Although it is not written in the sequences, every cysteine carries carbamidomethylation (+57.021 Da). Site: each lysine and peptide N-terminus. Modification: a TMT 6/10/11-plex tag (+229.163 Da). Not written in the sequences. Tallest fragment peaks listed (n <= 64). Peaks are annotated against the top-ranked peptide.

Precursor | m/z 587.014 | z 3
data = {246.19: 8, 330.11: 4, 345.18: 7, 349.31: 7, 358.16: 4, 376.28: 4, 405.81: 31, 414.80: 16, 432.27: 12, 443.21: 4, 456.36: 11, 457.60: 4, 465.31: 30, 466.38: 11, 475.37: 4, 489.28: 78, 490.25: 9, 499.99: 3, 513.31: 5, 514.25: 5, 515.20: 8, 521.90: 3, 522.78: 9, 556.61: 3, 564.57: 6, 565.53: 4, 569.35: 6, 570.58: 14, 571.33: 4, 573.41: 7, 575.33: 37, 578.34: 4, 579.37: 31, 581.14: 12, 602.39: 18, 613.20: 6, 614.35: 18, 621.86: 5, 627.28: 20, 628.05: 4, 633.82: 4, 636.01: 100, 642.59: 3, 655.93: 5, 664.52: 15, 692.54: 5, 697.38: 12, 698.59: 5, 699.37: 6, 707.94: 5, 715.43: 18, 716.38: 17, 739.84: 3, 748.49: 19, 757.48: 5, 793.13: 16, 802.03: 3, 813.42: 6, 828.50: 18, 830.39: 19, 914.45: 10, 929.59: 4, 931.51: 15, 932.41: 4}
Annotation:
m/z 246.19: y2 +AR
m/z 345.18: y3 +V
m/z 432.27: y4 +S
m/z 489.28: y5 +G
m/z 602.39: y6 +I
m/z 830.39: y8 +NN
m/z 931.51: y9 +T
m/z 573.41: y11++ +TI
m/z 614.35: b4
m/z 715.43: b5 +T
m/z 828.50: b6 +I
m/z 414.80: b6++
m/z 929.59: b7 +T
m/z 465.31: b7++
m/z 579.37: b9++ +NN
m/z 636.01: b10++ +I
m/z 664.52: b11++ +G
m/z 707.94: b12++ +S
m/z 757.48: b13++ +V
m/z 793.13: b14++ +A
m/z 813.42: y8-NH3
m/z 914.45: y9-NH3
m/z 697.38: b5-H2O
m/z 456.36: b7-H2O++
m/z 570.58: b9-H2O++
m/z 748.49: b13-H2O++
m/z 522.78: y10++ or b8++
m/z 581.14: prec-H2O+++
m/z 490.25: y5 isotope
m/z 932.41: y9 isotope
Best hit: ATLVTITNNIGSVAR (confidence 99%)
Modifications: only the fixed ones; Molecular formula: C73[13C]4H136N21[15N]O24; Explained intensity: 69%; Cleavages seen: 10 of 14; Protein: Pantothenate kinase 3 (PANK3, Q9H999); Position in protein: 292-306; Organism: Homo sapiens

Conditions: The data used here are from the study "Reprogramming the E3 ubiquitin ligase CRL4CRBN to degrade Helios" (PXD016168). The sample analysed here came from Homo sapiens. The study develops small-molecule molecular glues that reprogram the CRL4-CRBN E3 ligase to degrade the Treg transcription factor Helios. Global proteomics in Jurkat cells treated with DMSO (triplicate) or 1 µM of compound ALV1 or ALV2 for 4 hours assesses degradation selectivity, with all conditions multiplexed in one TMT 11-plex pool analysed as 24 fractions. Sample conditions: run type: fraction series; strain: Jurkat; material: cells; health: T-cell acute lymphoblastic leukemia cell line; time: 4 hours; tmt channels: vehicle (DMSO) x3, ALV1 1 µM, ALV2 1 µM; fraction: 4. The enzyme used for digestion was trypsin. Fragmentation was carried out by CID, with Orbitrap Fusion Lumos as the instrument. Fragment m/z values are accurate only to about 0.5.